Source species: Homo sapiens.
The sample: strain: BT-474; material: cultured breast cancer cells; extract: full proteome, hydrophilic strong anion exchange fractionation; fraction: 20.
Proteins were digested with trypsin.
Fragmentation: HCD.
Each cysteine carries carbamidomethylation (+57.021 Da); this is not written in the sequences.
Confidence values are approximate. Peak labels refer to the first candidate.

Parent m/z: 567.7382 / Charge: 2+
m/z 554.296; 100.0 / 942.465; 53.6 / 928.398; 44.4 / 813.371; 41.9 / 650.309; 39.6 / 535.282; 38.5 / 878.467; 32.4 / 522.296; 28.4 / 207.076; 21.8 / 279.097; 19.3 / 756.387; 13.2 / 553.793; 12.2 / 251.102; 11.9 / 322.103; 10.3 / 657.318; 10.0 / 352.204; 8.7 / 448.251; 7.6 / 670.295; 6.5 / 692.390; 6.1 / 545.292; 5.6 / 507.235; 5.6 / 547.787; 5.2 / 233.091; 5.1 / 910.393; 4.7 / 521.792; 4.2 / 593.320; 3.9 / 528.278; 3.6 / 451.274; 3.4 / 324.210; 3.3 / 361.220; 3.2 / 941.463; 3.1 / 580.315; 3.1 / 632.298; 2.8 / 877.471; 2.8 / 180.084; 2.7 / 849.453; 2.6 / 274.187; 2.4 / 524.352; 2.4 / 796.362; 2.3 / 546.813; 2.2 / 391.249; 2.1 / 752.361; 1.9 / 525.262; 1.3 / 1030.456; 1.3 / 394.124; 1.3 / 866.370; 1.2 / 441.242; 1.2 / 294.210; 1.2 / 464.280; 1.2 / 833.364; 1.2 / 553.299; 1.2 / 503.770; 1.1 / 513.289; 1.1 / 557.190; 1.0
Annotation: 207.076 (b1) | 274.187 (y2) | 322.103 (b2) | 361.220 (y3) | 394.124 (internal-DYD) | 448.251 (y4) | 535.282 (y5) | 632.298 (y6-H2O) | 650.309 (y6) | 813.371 (y7) | 910.393 (y8-H2O) | 928.398 (y8)
Sequences that fit:
1. (+43.01)-YDYDSSSVR [0.99]
Modified residues: carbamylation on the N-terminus; Calculated mass: 1133.4625 Da; Precursor mass error: -0.6 ppm; Share of listed intensity explained: 36%; Source protein: Protein Niban 2 (NIBAN2, Q96TA1); Protein's organism: Homo sapiens; Measured neutral mass: 1133.462 Da